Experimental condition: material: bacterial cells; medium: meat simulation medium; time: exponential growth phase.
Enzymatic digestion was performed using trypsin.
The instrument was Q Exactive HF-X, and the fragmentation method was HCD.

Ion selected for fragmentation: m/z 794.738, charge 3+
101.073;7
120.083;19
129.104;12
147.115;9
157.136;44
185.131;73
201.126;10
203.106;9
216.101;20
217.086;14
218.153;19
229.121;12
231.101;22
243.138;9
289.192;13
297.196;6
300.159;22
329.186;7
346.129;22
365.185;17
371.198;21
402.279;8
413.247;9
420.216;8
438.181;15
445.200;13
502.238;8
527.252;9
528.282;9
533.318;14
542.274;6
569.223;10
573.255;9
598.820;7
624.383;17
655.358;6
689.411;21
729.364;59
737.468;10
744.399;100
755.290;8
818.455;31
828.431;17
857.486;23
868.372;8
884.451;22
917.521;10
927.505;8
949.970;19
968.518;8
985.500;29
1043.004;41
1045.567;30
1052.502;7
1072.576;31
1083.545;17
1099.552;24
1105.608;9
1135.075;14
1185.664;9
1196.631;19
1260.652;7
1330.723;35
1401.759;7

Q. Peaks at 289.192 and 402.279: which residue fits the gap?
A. Observed 113.087, residue mass 113.084, matched to leucine or isoleucine (L/I).

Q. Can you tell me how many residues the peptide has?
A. The peptide is 24 residues long.

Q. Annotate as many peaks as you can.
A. y(1) +K 147.115, y(2) +A 218.153, y(3) +A 289.192, y(4) +L 402.279, y(5) +M 533.318, y(7) +GV 689.411, y(8) +E 818.455, y(9) +V 917.521, y(11) +ST 1105.608, y(13) +PQ 1330.723, y(14) +A 1401.759, y(18)++ 884.451, y(19)++ +M 949.970, y(20)++ +A 985.500, y(21)++ +D 1043.004, y(22)++ +I 1099.552, y(23)++ +A 1135.075, b(2) +IA 185.131, b(4) +ID 413.247, b(8) 729.364, b(11) +DHA 1052.502, y(1)-H2O 129.104, y(2)-NH3 201.126, a(2) 157.136, internal QS 216.101, internal ID 229.121, internal AID 300.159, internal AIDA 371.198, immonium Q 101.073

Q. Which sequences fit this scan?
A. IAIDAMGGDHAPQSTVEGVMLAAK, 0.90